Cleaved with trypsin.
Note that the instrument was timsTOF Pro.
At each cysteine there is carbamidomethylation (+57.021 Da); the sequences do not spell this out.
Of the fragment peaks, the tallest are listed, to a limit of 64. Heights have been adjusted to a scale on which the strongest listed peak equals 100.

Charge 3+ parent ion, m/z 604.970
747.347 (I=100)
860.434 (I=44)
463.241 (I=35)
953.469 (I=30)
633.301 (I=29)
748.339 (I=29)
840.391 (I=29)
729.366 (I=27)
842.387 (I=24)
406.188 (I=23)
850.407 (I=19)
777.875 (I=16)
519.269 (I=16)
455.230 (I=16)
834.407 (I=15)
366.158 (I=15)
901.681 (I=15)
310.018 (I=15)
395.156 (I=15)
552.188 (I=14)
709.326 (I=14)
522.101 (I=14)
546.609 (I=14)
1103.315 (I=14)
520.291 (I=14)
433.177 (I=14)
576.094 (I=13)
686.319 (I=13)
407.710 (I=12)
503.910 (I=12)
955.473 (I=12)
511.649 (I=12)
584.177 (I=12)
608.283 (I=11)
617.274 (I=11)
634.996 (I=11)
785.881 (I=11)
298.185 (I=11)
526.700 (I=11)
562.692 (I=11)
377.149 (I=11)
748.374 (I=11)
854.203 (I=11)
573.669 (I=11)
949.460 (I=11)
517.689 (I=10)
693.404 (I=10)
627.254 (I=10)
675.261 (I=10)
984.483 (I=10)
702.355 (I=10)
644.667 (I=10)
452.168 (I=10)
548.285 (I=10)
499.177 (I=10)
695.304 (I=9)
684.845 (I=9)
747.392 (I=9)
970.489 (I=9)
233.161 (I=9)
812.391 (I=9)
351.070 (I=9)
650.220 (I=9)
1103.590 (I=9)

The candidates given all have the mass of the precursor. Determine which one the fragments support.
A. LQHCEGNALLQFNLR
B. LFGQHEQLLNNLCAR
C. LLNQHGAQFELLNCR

Candidate B: LFGQHEQLLNNLCAR.

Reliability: confident, 99%
Matched peaks: [(233.161, "a_2"), (406.188, "y_3"), (519.269, "y_4"), (633.301, "y_5"), (695.304, "b_6-NH3"), (747.347, "y_6"), (748.374, "y_12^2"), (840.391, "b_7"), (850.407, "y_14^2"), (860.434, "y_7"), (953.469, "b_8")]